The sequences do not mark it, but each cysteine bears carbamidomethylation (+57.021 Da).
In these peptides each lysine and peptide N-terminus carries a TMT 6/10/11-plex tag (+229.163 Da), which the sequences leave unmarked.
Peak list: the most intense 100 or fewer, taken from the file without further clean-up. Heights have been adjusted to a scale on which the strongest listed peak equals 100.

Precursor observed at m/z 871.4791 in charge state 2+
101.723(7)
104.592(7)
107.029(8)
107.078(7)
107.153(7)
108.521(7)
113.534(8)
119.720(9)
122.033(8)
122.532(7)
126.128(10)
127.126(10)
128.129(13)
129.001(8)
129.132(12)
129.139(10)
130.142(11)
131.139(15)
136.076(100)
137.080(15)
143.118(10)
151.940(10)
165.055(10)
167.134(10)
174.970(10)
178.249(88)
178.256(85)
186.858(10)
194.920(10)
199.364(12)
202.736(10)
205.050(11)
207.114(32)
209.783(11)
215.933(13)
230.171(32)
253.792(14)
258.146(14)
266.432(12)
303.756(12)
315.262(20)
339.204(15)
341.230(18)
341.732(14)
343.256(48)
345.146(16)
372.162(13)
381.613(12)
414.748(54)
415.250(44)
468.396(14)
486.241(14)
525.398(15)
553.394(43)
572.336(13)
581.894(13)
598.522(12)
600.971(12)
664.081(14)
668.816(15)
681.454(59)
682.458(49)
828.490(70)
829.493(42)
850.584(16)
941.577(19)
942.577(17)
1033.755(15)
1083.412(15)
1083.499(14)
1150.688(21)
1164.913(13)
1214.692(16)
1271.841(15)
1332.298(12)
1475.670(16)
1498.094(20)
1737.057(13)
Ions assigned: 345.146 (y2) | 343.256 (b1) | 553.394 (b3) | 681.454 (b4) | 828.490 (b5) | 941.577 (b6) | 315.262 (a1) | 525.398 (a3) | 258.146 (internal SGI) | 339.204 (internal PIQ) | 486.241 (internal PIQM[Oxidation]) | 136.076 (imm(Y)) | 230.171 (tag ion) | 126.128 (reporter ion) | 127.126 (reporter ion) | 128.129 (reporter ion) | 129.132 (reporter ion) | 129.139 (reporter ion) | 130.142 (reporter ion) | 131.139 (reporter ion) | 137.080 (imm(Y) iso1) | 682.458 (b4 iso1) | 829.493 (b5 iso1) | 942.577 (b6 iso1)
Peptide: LPIQM[Oxidation]IQSGIAYY
Match probability: 99%
Alternatives: n/a
Mods: oxidation on M5
Monoisotopic mass: 1740.9323 Da
Bond coverage: 6 of 12
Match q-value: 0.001
From protein: GTP cyclohydrolase 1 type 2 homolog (Dhaf_4214, B8FTX9)
Location: 86-98
Taxon: Desulfitobacterium hafniense
Observed mass: 1740.944 Da
Termini: one end was not made by the enzyme
Order not fixed by the main ion series: P2-I3, Q7-A11

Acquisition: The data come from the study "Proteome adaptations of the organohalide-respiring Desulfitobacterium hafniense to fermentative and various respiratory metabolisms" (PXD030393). Organism: Desulfitobacterium hafniense DCB-2. Experimental condition: strain: DCB-2; material: cells; extract: OFF-Gel peptide fraction; fraction: 07. Digestion of the proteins employed trypsin. Spectra were recorded on Orbitrap Fusion Lumos using HCD fragmentation.